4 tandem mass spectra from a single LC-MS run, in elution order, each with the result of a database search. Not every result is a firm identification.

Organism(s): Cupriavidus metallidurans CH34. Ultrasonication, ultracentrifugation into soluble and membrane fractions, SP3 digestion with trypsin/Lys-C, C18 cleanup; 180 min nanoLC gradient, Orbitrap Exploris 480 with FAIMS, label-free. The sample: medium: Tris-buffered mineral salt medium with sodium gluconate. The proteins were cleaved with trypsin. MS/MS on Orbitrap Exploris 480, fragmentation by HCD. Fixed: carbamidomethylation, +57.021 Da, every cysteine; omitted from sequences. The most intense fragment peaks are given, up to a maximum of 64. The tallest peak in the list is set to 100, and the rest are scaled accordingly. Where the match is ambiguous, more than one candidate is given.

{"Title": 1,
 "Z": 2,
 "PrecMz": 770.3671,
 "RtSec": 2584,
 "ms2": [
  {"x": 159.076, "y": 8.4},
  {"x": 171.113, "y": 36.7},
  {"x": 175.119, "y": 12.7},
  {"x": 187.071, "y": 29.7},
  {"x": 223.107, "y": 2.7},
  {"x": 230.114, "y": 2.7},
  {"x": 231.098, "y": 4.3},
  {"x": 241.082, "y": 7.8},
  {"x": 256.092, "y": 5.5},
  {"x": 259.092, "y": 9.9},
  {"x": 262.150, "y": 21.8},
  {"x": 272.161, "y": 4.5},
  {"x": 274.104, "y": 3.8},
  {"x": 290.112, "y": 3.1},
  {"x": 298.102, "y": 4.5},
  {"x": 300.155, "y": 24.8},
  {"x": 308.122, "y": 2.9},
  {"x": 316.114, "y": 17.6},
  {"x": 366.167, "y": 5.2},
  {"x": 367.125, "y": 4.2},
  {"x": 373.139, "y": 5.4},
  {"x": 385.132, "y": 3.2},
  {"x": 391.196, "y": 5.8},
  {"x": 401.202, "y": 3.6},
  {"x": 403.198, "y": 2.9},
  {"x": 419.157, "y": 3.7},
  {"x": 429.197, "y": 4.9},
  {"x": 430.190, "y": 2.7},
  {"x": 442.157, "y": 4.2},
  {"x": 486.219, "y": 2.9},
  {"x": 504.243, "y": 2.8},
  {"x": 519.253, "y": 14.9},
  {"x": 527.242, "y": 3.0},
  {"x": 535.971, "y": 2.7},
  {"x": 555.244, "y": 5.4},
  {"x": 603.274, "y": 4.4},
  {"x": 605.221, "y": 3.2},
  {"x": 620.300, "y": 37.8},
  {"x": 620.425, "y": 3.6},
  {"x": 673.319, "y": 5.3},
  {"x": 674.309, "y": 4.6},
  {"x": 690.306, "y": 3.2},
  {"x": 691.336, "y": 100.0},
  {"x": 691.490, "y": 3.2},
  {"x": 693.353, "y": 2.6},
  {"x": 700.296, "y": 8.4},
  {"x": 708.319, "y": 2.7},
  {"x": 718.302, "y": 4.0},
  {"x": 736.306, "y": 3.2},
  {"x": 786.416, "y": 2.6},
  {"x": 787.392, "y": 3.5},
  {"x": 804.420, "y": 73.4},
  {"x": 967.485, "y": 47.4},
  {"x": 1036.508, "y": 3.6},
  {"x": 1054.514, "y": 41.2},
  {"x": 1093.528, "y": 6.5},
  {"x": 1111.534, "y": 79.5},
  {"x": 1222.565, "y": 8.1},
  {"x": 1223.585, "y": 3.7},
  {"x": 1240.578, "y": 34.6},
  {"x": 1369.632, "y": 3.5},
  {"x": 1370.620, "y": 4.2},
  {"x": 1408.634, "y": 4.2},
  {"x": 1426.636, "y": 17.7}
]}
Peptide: LGEEGSYIATQESR
Confidence: 99%
Could also be: none found
Organism: Cupriavidus metallidurans | Order taken from the database: none
Fragment matches: 175.119 -> y(1), 262.150 -> y(2), 391.196 -> y(3), 519.253 -> y(4), 620.300 -> y(5), 691.336 -> y(6), 804.420 -> y(7), 967.485 -> y(8), 1054.514 -> y(9), 1111.534 -> y(10), 1240.578 -> y(11), 1369.632 -> y(12), 1426.636 -> y(13), 171.113 -> b(2), 300.155 -> b(3), 429.197 -> b(4), 486.219 -> b(5), 603.274 -> y(5)-NH3, 673.319 -> y(6)-H2O, 674.309 -> y(6)-NH3, 786.416 -> y(7)-H2O, 787.392 -> y(7)-NH3, 1036.508 -> y(9)-H2O, 1093.528 -> y(10)-H2O, 1222.565 -> y(11)-H2O, 1408.634 -> y(13)-H2O, 555.244 -> b(6)-H2O, 718.302 -> b(7)-H2O, 272.161 -> a(3), 401.202 -> a(4), 159.076 -> GE-CO internal, 187.071 -> GE internal, 230.114 -> TQ internal, 231.098 -> EE-CO internal, 241.082 -> EE-H2O internal, 256.092 -> EGS-H2O internal, 259.092 -> EE internal, 274.104 -> EGS internal, 290.112 -> GSY-H2O internal, 298.102 -> GEE-H2O internal, 308.122 -> GSY internal, 316.114 -> GEE internal, 430.190 -> ATQE internal

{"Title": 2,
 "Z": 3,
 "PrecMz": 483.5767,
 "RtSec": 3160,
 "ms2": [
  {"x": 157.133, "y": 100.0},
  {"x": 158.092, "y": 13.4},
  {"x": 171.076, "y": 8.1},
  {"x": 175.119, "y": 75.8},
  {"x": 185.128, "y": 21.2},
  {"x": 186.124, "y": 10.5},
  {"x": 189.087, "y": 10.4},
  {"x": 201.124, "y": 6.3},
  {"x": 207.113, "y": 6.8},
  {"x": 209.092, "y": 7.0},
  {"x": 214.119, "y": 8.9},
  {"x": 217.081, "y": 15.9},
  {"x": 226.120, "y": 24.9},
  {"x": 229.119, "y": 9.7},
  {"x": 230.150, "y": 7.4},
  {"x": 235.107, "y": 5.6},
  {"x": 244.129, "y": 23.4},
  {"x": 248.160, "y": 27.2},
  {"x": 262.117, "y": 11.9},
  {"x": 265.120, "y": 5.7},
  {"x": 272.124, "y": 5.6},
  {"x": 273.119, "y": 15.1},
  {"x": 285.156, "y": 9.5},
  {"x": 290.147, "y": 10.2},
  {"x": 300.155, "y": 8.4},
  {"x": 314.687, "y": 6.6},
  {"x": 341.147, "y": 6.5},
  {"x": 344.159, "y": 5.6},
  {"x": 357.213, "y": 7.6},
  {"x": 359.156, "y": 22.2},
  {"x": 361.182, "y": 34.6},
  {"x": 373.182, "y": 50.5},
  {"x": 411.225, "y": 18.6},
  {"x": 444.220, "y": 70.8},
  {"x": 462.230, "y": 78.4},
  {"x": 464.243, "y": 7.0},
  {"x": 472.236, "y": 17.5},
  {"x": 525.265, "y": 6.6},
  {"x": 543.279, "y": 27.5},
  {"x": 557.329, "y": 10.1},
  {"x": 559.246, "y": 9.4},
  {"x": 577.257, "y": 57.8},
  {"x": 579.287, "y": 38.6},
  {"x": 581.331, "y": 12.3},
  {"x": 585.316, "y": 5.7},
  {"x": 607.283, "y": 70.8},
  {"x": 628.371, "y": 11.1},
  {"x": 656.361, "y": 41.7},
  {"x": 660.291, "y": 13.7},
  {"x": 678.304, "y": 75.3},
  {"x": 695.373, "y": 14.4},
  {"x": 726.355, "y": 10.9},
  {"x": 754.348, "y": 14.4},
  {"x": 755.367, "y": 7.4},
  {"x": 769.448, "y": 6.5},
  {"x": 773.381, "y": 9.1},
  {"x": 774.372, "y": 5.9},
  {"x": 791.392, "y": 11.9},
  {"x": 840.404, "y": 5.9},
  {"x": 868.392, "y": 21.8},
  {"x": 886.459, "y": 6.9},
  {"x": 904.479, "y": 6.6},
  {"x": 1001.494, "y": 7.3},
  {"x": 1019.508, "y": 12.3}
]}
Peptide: RTDAYFNVAYTK
Confidence: 99%
Could also be: none found
Organism: Cupriavidus metallidurans | Order taken from the database: R1-D3, V8-A9, T11-K12
Fragment matches: 248.160 -> y(2), 411.225 -> y(3), 581.331 -> y(5), 695.373 -> y(6), 373.182 -> b(3), 444.220 -> b(4), 607.283 -> b(5), 754.348 -> b(6), 868.392 -> b(7), 230.150 -> y(2)-H2O, 464.243 -> y(4)-H2O, 579.287 -> a(5), 726.355 -> a(6), 840.404 -> a(7), 285.156 -> NVA internal
Another precursor seems to contribute: AIDKDLLTDTADR [z=3] - 175.119 -> y(1), 185.128 -> b(2), 290.147 -> y(2), 300.155 -> b(3), 361.182 -> y(3), 462.230 -> y(4), 543.279 -> b(5), 577.257 -> y(5), 656.361 -> b(6), 678.304 -> y(6), 769.448 -> b(7), 791.392 -> y(7), 904.479 -> y(8)

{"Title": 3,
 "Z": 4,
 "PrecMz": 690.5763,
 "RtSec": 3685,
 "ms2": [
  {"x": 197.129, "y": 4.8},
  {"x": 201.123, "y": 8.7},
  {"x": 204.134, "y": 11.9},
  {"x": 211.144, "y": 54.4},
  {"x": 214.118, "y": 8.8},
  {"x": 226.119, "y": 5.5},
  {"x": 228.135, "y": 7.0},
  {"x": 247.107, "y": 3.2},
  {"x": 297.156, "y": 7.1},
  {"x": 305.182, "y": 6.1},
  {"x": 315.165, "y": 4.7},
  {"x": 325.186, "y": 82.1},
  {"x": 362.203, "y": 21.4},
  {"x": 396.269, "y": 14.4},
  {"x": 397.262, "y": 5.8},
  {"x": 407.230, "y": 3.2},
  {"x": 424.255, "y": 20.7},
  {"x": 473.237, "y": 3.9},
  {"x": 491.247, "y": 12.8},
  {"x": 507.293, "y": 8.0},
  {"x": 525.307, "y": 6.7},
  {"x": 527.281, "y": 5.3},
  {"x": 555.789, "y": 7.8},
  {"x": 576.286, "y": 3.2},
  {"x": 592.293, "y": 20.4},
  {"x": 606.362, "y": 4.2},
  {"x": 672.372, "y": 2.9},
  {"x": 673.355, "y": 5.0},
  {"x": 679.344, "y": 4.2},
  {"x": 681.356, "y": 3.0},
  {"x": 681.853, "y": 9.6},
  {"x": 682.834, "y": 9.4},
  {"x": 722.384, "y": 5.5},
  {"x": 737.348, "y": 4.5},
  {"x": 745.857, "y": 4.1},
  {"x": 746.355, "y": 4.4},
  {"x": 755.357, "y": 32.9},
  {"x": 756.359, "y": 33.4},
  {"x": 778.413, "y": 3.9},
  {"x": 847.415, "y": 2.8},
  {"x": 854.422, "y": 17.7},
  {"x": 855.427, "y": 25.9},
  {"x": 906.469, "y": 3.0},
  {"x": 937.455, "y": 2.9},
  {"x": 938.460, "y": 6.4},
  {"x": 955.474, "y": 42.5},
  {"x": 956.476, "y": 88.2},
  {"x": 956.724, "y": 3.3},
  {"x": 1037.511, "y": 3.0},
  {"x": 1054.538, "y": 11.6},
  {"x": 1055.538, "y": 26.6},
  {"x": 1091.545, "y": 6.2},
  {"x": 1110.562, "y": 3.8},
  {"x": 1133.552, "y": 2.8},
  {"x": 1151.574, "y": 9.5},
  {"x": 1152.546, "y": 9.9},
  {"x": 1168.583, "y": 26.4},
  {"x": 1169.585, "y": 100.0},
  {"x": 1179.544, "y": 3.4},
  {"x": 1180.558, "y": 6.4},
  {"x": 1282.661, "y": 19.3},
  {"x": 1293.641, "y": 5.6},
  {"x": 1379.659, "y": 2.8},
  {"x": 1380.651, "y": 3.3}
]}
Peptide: GSVLSEHCGQPVEPGDGPPHEAYAIR
Confidence: 60%
Could also be: none found
Fragment matches: 722.384 -> y(6), 956.476 -> y(8), 527.281 -> y(9)++, 1110.562 -> y(10), 555.789 -> y(10)++, 1379.659 -> y(13), 745.857 -> y(14)-H2O++, 746.355 -> y(14)-NH3++, 226.119 -> b(3)-H2O, 1380.651 -> y(13) isotope

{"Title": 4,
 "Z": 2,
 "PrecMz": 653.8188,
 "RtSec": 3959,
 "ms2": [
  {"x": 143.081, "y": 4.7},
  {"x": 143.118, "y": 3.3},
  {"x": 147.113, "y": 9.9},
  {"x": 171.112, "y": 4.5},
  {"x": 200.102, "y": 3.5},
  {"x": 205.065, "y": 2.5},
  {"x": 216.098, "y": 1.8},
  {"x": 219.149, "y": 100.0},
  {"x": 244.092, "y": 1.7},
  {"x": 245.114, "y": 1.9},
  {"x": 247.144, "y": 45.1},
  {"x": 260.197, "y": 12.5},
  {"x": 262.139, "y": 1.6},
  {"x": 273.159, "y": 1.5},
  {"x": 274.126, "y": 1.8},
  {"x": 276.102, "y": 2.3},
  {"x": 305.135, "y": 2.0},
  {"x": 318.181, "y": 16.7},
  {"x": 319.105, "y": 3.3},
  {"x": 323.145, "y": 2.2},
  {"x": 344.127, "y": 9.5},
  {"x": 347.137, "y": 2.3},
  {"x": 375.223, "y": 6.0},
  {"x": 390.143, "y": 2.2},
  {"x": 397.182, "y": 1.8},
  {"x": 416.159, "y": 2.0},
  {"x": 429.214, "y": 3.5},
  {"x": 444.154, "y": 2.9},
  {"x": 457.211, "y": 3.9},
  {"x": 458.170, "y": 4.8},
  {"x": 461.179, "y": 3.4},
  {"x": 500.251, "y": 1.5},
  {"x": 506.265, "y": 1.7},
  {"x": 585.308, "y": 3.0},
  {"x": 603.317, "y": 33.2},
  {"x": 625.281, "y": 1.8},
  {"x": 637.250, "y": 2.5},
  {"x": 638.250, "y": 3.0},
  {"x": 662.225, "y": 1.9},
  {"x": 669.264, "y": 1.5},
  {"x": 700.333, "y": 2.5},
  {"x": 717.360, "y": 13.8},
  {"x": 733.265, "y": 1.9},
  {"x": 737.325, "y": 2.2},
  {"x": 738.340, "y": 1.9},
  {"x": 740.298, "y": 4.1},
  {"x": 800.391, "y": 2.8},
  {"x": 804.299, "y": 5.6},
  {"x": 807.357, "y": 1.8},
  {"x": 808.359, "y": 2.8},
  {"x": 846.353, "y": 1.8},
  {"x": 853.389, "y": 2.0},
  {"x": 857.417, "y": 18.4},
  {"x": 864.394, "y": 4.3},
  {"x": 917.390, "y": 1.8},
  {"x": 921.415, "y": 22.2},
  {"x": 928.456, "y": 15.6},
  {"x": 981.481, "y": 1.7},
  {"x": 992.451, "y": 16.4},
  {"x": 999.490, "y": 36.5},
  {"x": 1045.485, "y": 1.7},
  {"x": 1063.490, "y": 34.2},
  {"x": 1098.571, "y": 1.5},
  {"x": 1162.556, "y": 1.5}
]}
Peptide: NEMSVNIGISDK
Confidence: 90%
Could also be: none found
Organism: Cupriavidus metallidurans | Order taken from the database: N1-E2, M3-S10
Fragment matches: 147.113 -> y(1), 262.139 -> y(2), 244.092 -> b(2), 1045.485 -> b(10), 245.114 -> y(2)-NH3, 444.154 -> b(4)-H2O, 216.098 -> a(2), 347.137 -> a(3)
Another precursor seems to contribute: HANPCGVAVGANALEAYDK [z=3] - 323.145 -> b(3), 625.281 -> y(5), 637.250 -> b(6), 807.357 -> b(8)